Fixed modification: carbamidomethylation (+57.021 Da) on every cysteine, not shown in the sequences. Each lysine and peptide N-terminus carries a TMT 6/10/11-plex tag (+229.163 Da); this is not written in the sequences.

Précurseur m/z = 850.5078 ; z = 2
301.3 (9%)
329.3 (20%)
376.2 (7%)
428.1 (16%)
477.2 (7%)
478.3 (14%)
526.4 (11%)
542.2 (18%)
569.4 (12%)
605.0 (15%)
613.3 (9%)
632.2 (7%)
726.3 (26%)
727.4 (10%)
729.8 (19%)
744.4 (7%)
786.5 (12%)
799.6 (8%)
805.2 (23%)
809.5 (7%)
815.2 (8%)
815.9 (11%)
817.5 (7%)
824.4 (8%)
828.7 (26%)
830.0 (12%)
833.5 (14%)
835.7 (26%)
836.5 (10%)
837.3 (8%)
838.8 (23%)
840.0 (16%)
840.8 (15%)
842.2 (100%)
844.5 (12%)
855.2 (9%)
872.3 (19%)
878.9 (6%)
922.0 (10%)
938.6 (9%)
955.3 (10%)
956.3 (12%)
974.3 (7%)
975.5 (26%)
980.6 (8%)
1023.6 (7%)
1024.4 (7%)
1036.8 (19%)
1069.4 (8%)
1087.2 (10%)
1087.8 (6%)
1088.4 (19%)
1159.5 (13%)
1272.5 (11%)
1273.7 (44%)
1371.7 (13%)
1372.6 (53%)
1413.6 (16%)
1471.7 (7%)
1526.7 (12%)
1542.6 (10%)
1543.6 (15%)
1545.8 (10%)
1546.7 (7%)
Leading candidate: VVNALQTLCALIR
Est. probability: 0.99
Lower-ranked matches: none
Mass error: -0.4 ppm
Share of listed intensity explained: 20%
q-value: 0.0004
Source protein: Armadillo-like helical domain-containing protein 3 (Armh3, Q6PD19)
Location: 97-109
Residues the ladder does not order: Q6-T7, C9-R13
What each peak is: 632.2 = y5 | 974.3 = y8 | 1087.8 = y9 | 1272.5 = y11 | 1371.7 = y12 | 329.3 = b1 | 428.1 = b2 | 542.2 = b3 | 613.3 = b4 | 726.3 = b5 | 955.3 = b7 | 956.3 = y8-H2O | 1069.4 = y9-H2O | 938.6 = b7-NH3 | 301.3 = a1 | 727.4 = b5 isotope

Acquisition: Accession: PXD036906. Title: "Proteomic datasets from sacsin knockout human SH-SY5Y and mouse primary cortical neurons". Material from Mus musculus was analysed. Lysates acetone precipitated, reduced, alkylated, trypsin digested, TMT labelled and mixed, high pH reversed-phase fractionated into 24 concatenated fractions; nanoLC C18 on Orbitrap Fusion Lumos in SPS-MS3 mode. Proteins were subjected to digestion with trypsin. Acquired with CID fragmentation. Expect fragment mass errors of up to 0.5 m/z.